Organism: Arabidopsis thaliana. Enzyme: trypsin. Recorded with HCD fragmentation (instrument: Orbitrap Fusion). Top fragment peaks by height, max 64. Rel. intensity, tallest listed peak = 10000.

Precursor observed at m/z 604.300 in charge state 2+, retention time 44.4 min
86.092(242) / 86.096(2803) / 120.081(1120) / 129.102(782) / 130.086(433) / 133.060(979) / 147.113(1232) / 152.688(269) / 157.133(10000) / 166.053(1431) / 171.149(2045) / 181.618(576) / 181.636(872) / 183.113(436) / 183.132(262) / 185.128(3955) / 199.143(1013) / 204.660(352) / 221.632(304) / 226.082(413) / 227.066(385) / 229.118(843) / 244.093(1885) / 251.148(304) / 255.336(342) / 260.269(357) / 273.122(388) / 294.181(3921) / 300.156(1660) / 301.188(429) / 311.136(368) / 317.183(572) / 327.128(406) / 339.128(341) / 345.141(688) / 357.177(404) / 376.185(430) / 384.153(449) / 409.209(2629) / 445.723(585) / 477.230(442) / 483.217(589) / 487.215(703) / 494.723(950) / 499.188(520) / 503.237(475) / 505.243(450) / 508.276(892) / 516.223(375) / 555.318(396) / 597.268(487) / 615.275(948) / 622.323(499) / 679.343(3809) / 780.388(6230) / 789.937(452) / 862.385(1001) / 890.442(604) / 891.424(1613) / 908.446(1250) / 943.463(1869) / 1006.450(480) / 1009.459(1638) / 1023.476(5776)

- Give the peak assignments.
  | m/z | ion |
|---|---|
| 147.113 | y1 +K |
| 294.181 | y2 +F |
| 409.209 | y3 +D |
| 508.276 | y4 +V |
| 622.323 | y5 +N |
| 679.343 | y6 +G |
| 780.388 | y7 +T |
| 908.446 | y8 +Q |
| 1023.476 | y9 +D |
| 185.128 | b2 +AL |
| 300.156 | b3 +D |
| 129.102 | y1-H2O |
| 130.086 | y1-NH3 |
| 890.442 | y8-H2O |
| 891.424 | y8-NH3 |
| 445.723 | y8-H2O++ |
| 1006.450 | y9-NH3 |
| 503.237 | y9-H2O++ |
| 157.133 | a2 |
| 229.118 | internal LD |
| 244.093 | internal DQ |
| 273.122 | internal TGN |
| 327.128 | internal DQT-H2O |
| 345.141 | internal DQT |
| 357.177 | internal LDQ |
| 86.096 | immonium L/I |
| 120.081 | immonium F |

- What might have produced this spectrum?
  ALDQTGNVDFK
ID confidence: 99%

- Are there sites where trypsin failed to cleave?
  No.